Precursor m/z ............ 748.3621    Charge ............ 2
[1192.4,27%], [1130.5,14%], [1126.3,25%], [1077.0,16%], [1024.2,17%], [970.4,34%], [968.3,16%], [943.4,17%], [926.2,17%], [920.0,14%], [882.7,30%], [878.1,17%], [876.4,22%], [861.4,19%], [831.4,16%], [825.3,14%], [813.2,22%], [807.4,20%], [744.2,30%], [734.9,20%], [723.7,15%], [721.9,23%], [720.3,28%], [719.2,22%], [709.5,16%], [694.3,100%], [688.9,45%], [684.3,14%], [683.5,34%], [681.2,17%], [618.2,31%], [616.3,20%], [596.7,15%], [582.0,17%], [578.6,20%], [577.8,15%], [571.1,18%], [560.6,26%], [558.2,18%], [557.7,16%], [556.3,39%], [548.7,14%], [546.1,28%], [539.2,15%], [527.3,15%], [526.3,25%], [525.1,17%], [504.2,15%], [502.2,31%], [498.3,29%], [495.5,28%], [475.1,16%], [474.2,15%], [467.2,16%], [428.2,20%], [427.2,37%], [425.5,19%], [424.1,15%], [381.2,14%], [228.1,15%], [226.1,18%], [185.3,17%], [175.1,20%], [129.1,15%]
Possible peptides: {"QGNVLAM[Oxidation]MPHPER": "25%", "QGNVLAMM[Oxidation]PHPER": "15%"}
Fragment matches (best match): y(1) 175.1; b(4)-18 381.2; b(8) 861.4; b(11) 1192.4

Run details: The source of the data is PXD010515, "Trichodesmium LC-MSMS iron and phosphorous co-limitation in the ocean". The sample comes from Trichodesmium erythraeum IMS101. Peptides were generated by digestion with trypsin. Which instrument? Orbitrap Fusion. Fragments were measured at unit resolution, so match them within 0.5 m/z.